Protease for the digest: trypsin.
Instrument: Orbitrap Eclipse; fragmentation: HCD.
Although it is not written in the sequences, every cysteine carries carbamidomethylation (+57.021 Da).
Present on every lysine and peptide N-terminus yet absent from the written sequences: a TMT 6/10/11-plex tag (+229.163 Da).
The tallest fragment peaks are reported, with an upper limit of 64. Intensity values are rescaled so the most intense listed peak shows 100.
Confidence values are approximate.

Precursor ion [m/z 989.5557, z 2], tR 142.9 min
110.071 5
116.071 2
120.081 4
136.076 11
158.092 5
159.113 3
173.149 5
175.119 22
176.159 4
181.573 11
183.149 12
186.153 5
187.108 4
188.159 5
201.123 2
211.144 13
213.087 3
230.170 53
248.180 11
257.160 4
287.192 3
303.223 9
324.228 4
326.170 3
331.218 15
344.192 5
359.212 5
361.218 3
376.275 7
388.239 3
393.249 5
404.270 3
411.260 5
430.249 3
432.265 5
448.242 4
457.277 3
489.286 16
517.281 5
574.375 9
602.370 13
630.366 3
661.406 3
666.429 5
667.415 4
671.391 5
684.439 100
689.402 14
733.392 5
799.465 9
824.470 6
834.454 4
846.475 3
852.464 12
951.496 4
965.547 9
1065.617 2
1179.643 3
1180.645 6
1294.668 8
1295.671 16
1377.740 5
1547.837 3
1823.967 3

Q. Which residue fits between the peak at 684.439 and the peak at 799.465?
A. The residue mass of aspartate (D) is 115.027, which matches the gap of 115.026.

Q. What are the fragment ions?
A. 175.119 is y1 +R | 361.218 is y3 +SV | 684.439 is y6 +PLL | 799.465 is y7 +D | 331.218 is b1 +T | 432.265 is b2 +T | 489.286 is b3 +G | 602.370 is b4 +L | 689.402 is b5 +S | 852.464 is b6 +Y | 965.547 is b7 +L | 1179.643 is b9 +VD | 1294.668 is b10 +D | 158.092 is y1-NH3 | 257.160 is y2-NH3 | 344.192 is y3-NH3 | 457.277 is y4-NH3 | 666.429 is y6-H2O | 667.415 is y6-NH3 | 671.391 is b5-H2O | 834.454 is b6-H2O | 303.223 is a1 | 404.270 is a2 | 574.375 is a4 | 661.406 is a5 | 824.470 is a6 | 159.113 is int SV-CO | 183.149 is int PL-CO | 187.108 is int SV | 201.123 is int LS | 211.144 is int PL | 213.087 is int DP | 324.228 is int PLL | 326.170 is int DPL | 411.260 is int PLLS | 136.076 is Imm-Y | 230.170 is tag ion

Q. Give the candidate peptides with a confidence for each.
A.
1. TTGLSYLVDDPLLSVR, very high, 99%